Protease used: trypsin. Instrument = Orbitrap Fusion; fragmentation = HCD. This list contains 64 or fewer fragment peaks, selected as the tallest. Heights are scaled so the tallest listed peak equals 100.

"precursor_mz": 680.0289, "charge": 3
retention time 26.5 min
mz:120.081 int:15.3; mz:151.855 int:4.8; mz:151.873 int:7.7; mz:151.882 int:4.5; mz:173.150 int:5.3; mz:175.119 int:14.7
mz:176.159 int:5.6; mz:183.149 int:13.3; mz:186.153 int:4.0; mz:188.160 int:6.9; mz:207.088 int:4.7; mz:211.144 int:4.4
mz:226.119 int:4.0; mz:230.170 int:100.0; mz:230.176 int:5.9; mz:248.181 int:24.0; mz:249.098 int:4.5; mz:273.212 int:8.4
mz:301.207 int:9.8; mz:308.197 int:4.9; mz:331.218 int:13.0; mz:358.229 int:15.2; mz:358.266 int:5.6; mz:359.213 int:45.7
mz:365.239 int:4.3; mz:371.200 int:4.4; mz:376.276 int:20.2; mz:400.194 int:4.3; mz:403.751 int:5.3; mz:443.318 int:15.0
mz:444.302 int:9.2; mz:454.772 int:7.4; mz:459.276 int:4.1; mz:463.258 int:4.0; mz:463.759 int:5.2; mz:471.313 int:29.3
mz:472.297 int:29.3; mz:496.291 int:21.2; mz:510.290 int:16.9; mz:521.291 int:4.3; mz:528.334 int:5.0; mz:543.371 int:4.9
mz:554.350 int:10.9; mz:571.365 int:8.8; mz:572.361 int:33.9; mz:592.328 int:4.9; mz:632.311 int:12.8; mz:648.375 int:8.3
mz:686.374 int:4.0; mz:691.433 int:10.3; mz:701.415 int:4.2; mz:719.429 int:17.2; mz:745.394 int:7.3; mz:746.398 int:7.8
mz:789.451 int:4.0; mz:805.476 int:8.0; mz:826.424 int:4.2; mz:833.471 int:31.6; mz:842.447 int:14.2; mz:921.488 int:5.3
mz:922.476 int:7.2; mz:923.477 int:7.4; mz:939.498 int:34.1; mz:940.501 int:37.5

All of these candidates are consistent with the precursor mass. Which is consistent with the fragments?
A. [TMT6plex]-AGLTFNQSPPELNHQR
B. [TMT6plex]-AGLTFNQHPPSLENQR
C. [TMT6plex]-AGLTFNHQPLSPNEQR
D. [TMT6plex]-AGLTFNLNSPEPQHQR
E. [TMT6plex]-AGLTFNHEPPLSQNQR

[TMT6plex]-AGLTFNHEPPLSQNQR, option E.

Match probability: 0.99
Explained peaks: 120.081 = imm(F), 175.119 = y(1), 230.170 = intact tag, 273.212 = a(1), 301.207 = b(1), 308.197 = PPL internal, 358.229 = b(2), 400.194 = y(3)-17, 443.318 = a(3), 471.313 = b(3), 554.350 = b(4)-18, 572.361 = b(4), 632.311 = y(5), 691.433 = a(5), 701.415 = b(5)-18, 719.429 = b(5), 745.394 = y(6), 805.476 = a(6), 833.471 = b(6), 842.447 = y(7), 921.488 = y(8)-18, 922.476 = y(8)-17, 923.477 = b(15)-18(2+), 939.498 = y(8), 940.501 = y(8) M+1